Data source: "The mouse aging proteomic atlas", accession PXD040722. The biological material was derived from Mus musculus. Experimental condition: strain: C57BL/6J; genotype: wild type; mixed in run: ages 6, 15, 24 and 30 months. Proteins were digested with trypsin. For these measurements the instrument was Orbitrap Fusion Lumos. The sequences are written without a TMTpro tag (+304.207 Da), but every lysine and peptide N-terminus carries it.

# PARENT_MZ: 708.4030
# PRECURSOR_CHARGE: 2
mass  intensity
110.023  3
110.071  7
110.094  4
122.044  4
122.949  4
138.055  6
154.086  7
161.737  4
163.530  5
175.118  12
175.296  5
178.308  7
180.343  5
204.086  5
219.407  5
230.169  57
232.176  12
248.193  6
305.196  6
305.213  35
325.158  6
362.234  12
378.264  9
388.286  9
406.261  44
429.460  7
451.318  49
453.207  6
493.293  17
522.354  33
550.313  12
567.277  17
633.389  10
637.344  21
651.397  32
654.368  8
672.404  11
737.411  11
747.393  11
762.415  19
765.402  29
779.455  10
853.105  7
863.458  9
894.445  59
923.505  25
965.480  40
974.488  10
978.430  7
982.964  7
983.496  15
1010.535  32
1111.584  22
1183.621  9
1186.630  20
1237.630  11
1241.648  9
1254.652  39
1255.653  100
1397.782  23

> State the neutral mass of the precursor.
In daltons, 1414.791, from (m/z − 1.00728) × 2.

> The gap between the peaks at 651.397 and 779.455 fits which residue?
Gap: 128.058 | Match: glutamine (Q) | Residue mass: 128.059

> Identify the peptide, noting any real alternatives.
TSGSQEAK
Assignment confidence: 0.99

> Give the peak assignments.
305.213 (whole tag), 378.264 (a1), 406.261 (b1), 451.318 (y1), 493.293 (b2), 522.354 (y2), 550.313 (b3), 633.389 (y3-H2O), 637.344 (b4), 651.397 (y3), 737.411 (a5), 747.393 (b5-H2O), 765.402 (b5), 779.455 (y4), 894.445 (b6), 923.505 (y6), 965.480 (b7), 1010.535 (y7)

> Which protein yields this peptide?
Probable C-mannosyltransferase DPY19L4 (Dpy19l4, A2AJQ3), residues 19 to 26.

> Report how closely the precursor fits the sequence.
Calculated m/z 708.4029 implies an error of +0.1 ppm.

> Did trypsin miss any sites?
There are none.